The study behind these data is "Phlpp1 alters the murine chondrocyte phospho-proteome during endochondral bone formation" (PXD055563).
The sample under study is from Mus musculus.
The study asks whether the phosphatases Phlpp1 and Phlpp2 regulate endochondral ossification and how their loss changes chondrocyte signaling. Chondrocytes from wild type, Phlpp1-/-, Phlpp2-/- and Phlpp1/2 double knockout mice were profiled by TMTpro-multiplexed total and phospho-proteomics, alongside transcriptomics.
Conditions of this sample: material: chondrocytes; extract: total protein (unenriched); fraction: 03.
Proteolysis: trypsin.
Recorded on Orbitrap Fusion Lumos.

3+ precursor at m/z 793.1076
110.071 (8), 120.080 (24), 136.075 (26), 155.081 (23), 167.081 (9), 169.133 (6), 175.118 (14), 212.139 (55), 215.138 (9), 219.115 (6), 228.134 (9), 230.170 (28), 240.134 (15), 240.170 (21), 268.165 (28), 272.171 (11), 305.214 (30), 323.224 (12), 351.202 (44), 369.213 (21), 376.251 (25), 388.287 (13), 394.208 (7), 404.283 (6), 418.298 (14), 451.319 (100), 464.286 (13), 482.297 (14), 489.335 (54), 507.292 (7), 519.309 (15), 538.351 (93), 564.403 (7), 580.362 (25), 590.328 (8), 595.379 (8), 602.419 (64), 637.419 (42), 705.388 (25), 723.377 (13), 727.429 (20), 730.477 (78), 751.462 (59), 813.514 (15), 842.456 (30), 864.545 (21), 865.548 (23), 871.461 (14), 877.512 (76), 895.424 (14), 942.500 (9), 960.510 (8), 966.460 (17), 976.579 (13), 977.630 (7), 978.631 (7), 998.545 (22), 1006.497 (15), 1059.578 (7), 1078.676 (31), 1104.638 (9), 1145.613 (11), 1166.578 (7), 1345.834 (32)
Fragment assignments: y1 = 451.319, y2 = 580.362, y3 = 727.429, y4 = 842.456, y6 = 998.545, y7 = 1145.613, b1 = 376.251, b2 = 489.335, b3 = 602.419, b4 = 730.477, b5 = 877.512, b6 = 976.579, b7 = 1104.638, b5-64 = 813.514, Imm-F = 120.080, tag ion = 305.214
Ranking:
- [TMTpro]-ALLQM[Oxidation]VQQFGVDFEK[TMTpro] [99%]
Chemical formula: C96[13C]14H175N21[15N]4O30S; Monoisotopic mass: 2376.3008 Da; Mass error: +0.1 ppm; Bond coverage: 13 of 14; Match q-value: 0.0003; From protein: Dynamin-2 (Dnm2, P39054); Residues: 328-342; Observed mass: 2376.301 Da; Residues whose order the peaks leave open: G10-V11